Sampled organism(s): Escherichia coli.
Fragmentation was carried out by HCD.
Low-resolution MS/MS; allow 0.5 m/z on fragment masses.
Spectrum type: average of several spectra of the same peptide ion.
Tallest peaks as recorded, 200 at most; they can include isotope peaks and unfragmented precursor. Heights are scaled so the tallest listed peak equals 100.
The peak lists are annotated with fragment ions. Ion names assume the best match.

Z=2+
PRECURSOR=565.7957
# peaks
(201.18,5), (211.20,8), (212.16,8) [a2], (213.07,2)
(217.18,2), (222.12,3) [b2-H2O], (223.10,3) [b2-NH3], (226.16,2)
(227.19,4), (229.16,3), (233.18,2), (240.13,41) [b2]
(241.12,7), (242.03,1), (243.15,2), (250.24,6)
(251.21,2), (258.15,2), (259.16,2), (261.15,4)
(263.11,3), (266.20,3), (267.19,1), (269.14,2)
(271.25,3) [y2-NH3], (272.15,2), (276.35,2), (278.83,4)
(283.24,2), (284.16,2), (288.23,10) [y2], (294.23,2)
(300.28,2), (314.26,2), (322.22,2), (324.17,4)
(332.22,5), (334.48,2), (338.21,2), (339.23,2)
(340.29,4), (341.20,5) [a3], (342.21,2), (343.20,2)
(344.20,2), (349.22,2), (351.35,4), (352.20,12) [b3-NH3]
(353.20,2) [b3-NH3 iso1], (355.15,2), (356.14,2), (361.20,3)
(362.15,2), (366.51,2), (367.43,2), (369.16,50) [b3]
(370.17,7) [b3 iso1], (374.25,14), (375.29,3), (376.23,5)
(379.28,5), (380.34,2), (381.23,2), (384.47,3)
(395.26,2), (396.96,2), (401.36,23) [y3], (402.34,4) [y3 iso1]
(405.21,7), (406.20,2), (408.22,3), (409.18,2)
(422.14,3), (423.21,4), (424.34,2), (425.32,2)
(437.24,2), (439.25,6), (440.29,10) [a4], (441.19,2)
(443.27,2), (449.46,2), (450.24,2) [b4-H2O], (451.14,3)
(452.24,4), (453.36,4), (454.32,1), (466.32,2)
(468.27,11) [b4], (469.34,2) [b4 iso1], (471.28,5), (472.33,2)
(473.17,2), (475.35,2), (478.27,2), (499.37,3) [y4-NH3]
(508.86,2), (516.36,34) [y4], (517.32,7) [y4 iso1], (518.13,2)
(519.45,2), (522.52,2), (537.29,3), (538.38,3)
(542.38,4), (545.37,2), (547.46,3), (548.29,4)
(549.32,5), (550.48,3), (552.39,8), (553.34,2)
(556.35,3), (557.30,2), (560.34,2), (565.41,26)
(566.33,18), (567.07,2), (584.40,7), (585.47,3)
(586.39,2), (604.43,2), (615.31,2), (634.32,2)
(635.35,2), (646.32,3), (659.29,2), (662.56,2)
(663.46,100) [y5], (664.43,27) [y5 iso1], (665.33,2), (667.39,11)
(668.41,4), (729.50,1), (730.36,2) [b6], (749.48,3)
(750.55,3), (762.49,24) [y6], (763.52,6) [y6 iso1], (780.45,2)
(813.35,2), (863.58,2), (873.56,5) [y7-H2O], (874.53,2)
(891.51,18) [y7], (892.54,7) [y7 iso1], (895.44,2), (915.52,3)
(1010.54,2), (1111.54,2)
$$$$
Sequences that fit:
1. Q[-17.0265]QEVFDLIR 0.99
Elemental formula: C51H79N13O16
Explained intensity: 53%